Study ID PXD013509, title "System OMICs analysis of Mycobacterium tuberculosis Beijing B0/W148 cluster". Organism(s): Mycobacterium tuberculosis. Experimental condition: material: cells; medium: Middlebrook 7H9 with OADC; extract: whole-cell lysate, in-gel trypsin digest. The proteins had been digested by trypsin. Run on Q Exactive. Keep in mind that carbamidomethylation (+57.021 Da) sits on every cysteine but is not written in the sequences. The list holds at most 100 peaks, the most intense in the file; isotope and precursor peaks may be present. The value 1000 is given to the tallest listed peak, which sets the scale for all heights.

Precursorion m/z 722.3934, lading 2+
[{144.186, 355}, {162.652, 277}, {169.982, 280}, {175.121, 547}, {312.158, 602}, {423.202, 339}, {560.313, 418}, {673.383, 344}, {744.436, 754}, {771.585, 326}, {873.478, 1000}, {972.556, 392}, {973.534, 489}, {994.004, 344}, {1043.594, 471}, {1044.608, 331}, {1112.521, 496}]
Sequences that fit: {"DTLAAVEAISIAGGR": "fairly confident, 90%"}
PTMs: none; Calculated monoisotopic mass: 1442.7729 Da; Share of listed intensity explained: 54%; Cleavages seen: 6 of 14; Protein match: Tryptophan synthase alpha chain (trpA, P9WFY1); Protein positions: 88-102; Precursor neutral mass: 1442.772 Da; Residues whose order the peaks leave open: D1-A4, A8-I9, S10-G14
Ion assignments: 873.48 y9 | 744.44 y8 | 312.16 b3-H2O | 175.12 y1 | 1043.59 y11 | 560.31 y6 | 972.56 y10